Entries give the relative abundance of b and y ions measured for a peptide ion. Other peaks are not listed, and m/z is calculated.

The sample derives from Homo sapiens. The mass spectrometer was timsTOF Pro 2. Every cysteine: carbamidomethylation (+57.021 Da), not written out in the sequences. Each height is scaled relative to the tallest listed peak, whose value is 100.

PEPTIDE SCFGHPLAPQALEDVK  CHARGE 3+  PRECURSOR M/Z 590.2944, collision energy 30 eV
246.18 49 y2
248.07 60 b2
435.70 66 b8++
450.25 53 y8++
490.25 38 y4
548.26 52 b10++
583.77 52 b11++
589.22 33 b5
603.33 35 y5
659.36 65 y12++
674.37 100 y6
687.87 55 y13++
704.84 29 b13++
761.41 59 y14++
799.36 38 b7
802.43 48 y7
870.39 38 b8
899.48 33 y8
967.45 22 b9
970.52 23 y9
1095.50 32 b10
1166.54 20 b11
1180.66 32 y11
1374.74 14 y13

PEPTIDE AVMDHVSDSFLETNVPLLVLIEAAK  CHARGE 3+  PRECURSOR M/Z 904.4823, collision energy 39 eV
418.23 16 y4
471.70 10 b9++
531.31 23 y5
533.85 35 y10++
545.24 3 b10++
583.38 42 y11++
601.78 34 b11++
644.40 17 y6
653.31 33 b6
666.30 33 b12++
690.93 23 y13++
716.82 29 b13++
740.34 19 b7
743.47 53 y7
773.85 32 b14++
823.38 16 b15++
855.37 19 b8
856.55 21 y8
942.40 20 b9
969.63 11 y9
984.99 28 b18++
1066.69 100 y10
1089.47 34 b10
1165.76 12 y11
1202.55 22 b11
1279.80 23 y12
1331.59 20 b12
1380.85 7 y13
1509.89 12 y14
1546.68 7 b14
1645.75 29 b15

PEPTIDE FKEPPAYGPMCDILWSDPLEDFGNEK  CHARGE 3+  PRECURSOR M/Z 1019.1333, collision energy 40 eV
276.17 26 b2
355.16 29 y6++
390.20 26 y3
405.21 28 b3
447.22 32 y4
524.75 3 y9++
582.26 56 y10++
594.29 43 y5
599.32 25 b5
625.78 38 y11++
670.36 19 b6
697.30 51 b12++
709.32 29 y6
718.82 48 y12++
753.84 27 b13++
775.36 44 y13++
810.38 30 b14++
833.42 18 b7
838.36 24 y7
889.42 49 y15++
890.44 19 b8
903.42 18 b15++
946.94 52 b16++
969.43 24 y16++
1004.45 88 b17++
1048.49 100 y9
1111.99 31 y19++
1118.53 15 b10
1163.52 24 y10
1174.04 15 b20++
1193.52 30 y20++
1250.55 52 y11
1277.57 19 y22++
1390.61 18 y24++
1393.59 22 b12
1436.63 18 y12
1506.68 15 b13
1549.72 7 y13